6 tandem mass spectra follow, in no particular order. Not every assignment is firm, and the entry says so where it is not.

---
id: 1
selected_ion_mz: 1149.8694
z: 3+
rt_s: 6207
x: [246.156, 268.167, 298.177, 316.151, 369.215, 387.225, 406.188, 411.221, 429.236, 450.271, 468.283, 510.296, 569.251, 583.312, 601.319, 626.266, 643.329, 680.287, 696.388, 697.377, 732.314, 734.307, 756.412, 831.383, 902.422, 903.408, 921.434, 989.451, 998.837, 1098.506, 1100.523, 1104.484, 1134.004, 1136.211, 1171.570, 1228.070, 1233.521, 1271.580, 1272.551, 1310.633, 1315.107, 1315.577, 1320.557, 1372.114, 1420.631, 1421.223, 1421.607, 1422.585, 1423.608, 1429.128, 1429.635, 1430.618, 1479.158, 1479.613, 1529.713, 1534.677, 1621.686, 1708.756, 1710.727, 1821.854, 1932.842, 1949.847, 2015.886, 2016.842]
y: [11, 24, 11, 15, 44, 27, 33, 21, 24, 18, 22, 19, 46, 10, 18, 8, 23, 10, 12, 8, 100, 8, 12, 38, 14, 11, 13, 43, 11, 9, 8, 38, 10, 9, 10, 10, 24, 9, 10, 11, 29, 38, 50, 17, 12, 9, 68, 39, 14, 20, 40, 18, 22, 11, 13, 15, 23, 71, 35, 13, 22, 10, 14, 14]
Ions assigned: 246.156 y2, 268.167 b3-H2O, 369.215 b4-H2O, 387.225 b4, 406.188 y3, 569.251 y4, 732.314 y5, 831.383 y6, 902.422 y7, 989.451 y8, 1104.484 y9, 1233.521 y10, 1320.557 y11, 1421.607 y12, 1534.677 y13
Interpretation: ATLTADKSSSTAYMELRSLTSEDSAVYYC(cam)AR, strong, 90%
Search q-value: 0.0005 | Species: Mus musculus | Measured neutral mass: 3446.586 Da

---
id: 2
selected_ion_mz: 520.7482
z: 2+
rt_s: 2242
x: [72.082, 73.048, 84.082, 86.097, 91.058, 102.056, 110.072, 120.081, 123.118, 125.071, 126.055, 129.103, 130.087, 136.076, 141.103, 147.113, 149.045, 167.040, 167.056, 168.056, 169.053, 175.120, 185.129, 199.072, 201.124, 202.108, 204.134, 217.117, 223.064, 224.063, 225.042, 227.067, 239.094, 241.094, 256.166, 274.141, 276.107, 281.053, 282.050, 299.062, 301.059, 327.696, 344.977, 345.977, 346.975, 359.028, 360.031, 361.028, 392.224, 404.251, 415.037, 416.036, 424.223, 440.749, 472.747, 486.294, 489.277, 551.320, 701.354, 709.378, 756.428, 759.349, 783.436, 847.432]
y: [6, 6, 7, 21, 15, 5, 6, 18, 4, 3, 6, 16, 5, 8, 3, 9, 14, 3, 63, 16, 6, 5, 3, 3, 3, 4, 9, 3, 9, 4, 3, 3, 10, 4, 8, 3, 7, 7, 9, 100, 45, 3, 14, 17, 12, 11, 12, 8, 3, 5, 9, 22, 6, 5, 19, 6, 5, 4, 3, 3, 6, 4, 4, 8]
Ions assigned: 84.082 immonium K-NH3, 86.097 immonium L/I, 102.056 a1, 120.081 immonium F, 129.103 y1-H2O, 130.087 y1-NH3, 147.113 y1, 204.134 y2, 227.067 b2-H2O, 404.251 y4, 551.320 y5, 709.378 y7
Interpretation: EDSGTFSLGK, strong, 90%
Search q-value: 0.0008 | Species: Mus musculus | Measured neutral mass: 1039.482 Da

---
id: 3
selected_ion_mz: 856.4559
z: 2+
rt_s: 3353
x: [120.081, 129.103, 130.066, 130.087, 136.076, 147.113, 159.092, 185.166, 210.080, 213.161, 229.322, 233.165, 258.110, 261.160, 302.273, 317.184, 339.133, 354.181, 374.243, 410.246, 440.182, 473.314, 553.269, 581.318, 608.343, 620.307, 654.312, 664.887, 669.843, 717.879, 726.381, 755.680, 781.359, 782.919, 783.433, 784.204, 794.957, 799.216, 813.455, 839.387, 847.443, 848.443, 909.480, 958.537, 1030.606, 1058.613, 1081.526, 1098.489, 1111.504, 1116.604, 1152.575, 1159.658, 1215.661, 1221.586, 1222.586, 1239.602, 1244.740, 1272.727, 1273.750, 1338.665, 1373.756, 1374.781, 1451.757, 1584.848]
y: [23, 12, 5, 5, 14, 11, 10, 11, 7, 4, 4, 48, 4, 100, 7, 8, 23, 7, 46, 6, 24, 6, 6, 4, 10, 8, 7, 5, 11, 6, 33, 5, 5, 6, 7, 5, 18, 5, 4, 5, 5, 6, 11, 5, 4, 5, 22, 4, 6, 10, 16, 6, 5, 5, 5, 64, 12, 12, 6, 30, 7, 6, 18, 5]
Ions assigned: 120.081 immonium F, 129.103 y1-H2O, 130.087 y1-NH3, 136.076 immonium Y, 147.113 y1, 233.165 a2, 261.160 b2, 374.243 y3, 669.843 b12++, 717.879 b13-NH3++, 726.381 b13++, 847.443 precursor-H2O++, 1338.665 b12, 1451.757 b13
Interpretation: LFAKYGEPGEVFINK, weak, 60%; LFAKYGEPGEFVINK, very weak, 10%; none of these, very weak, 30%
Measured neutral mass: 1710.897 Da

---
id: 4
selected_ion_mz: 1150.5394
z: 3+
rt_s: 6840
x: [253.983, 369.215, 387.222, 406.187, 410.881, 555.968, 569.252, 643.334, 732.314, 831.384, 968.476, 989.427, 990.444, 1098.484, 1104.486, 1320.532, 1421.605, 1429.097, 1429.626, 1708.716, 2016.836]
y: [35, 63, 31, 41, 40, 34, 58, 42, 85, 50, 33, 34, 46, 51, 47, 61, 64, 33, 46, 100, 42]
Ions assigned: 369.215 b4-H2O, 387.222 b4, 406.187 y3, 569.252 y4, 732.314 y5, 831.384 y6, 1104.486 y9, 1421.605 y12
Interpretation: ATLTVDKSSSTVYM(ox)QLSSLTSEDSAVYYC(cam)AR, strong, 85%; none of these, very weak, 15%
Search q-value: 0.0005 | Species: Mus musculus | Measured neutral mass: 3448.596 Da

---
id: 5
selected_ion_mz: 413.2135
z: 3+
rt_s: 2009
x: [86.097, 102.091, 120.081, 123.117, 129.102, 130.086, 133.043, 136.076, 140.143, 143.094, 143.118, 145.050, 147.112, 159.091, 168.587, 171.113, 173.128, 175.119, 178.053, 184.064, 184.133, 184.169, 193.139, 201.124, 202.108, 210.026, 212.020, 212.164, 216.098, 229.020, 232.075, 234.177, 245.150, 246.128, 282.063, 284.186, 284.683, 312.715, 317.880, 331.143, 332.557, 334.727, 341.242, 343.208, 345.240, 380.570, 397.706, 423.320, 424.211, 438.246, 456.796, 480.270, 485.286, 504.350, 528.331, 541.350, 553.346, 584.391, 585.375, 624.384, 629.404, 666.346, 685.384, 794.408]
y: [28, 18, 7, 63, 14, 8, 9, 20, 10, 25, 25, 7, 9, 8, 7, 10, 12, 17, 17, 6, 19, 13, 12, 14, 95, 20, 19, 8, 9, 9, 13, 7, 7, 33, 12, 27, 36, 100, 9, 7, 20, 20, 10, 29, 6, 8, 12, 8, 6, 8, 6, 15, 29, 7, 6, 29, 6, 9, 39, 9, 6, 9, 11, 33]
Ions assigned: 86.097 immonium L/I, 133.043 immonium C(cam), 143.118 a2, 159.091 immonium W, 171.113 b2, 175.119 y1, 331.143 b3, 343.208 y3, 397.706 y7++, 480.270 y4, 666.346 y5, 794.408 y7
Interpretation: VAC(cam)IGAWHPAR, very strong, 99%
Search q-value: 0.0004 | Measured neutral mass: 1236.619 Da

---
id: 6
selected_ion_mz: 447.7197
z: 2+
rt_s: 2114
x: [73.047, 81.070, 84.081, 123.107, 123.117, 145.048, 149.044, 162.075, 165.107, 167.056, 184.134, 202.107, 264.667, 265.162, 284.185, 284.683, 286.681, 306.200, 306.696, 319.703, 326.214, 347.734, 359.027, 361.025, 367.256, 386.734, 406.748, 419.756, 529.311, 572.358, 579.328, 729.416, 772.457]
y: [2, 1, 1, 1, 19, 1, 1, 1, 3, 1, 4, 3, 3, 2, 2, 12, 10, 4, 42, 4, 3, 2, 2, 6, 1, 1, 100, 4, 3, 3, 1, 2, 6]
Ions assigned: 579.328 y5
Interpretation: ADEGISFR, weak, 45%; none of these, weak, 55%
Measured neutral mass: 893.425 Da

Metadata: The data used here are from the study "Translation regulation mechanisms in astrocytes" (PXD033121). Organism of origin: Mus musculus. Protease used: trypsin. Acquisition details: instrument Q Exactive HF, fragmentation HCD.